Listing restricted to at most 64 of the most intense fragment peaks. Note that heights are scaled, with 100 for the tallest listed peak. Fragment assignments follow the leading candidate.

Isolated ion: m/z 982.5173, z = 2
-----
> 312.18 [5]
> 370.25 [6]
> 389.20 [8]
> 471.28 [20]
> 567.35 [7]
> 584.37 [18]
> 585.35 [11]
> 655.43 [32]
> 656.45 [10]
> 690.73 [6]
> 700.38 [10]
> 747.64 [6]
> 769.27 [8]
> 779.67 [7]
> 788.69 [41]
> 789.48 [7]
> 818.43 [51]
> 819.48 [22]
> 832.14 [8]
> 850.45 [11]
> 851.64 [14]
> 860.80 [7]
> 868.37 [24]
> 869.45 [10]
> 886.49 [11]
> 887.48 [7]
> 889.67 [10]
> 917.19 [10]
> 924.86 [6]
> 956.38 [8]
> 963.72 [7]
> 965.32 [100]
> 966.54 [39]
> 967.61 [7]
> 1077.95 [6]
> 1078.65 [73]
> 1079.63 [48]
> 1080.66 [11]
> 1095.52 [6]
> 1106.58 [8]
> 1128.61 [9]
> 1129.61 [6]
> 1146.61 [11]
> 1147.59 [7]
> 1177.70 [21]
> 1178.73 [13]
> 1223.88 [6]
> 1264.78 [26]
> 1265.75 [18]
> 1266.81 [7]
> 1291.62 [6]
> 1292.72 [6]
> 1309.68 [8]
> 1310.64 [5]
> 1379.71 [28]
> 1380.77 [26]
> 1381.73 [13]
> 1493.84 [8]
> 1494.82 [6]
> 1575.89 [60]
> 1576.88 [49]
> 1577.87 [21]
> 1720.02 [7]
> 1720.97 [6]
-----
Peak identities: 370.25 y3 +TLH, 471.28 y4 +T, 584.37 y5 +I, 655.43 y6 +A, 818.43 y7 +Y, 1078.65 y9 +LF, 1177.70 y10 +V, 1264.78 y11 +S, 1379.71 y12 +D, 1575.89 y14 +PV, 788.69 y14++, 832.14 y15++ +S, 1720.02 y16 +G, 917.19 y17++ +L, 389.20 b4, 585.35 b6 +PV, 700.38 b7 +D, 886.49 b9 +SV, 1146.61 b11 +LF, 1309.68 b12 +Y, 1380.77 b13 +A, 1493.84 b14 +I, 851.64 y16-H2O++, 567.35 b6-H2O, 769.27 b8-H2O, 868.37 b9-H2O, 1128.61 b11-H2O, 1291.62 b12-H2O, 656.45 y6 isotope, 819.48 y7 isotope, 869.45 b9-H2O isotope, 887.48 b9 isotope, 1079.63 y9 isotope, 1147.59 b11 isotope, 1178.73 y10 isotope, 1265.75 y11 isotope, 1292.72 b12-H2O isotope, 1310.64 b12 isotope, 1381.73 b13 isotope, 1494.82 b14 isotope, 1576.88 y14 isotope, 1720.97 y16 isotope
Call: MLGSPVDSVLFYAITTLH
Conf.: 0.99
Competing matches: nothing close
Formula: C91H142N20O26S; Precursor error: +3.8 ppm; Backbone bonds with an ion: 13 of 17; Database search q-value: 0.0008; Taxon: Homo sapiens; Neutral mass: 1963.020 Da; Termini: one end was not made by the enzyme

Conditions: Source species: Homo sapiens. Sample conditions: strain: HEK293T; material: cells, streptavidin pull-down of biotinylated proteins; genotype: BioID-CTNNB1 fusion, transient; treatment: biotin; dose: 50 µM biotin; time: 18 h biotin labelling; medium: DMEM with 10% fetal bovine serum. Digestion of the proteins employed trypsin. The spectra come from LTQ Orbitrap Velos, and fragmentation was by CID. Fragment tolerance: 0.5 m/z.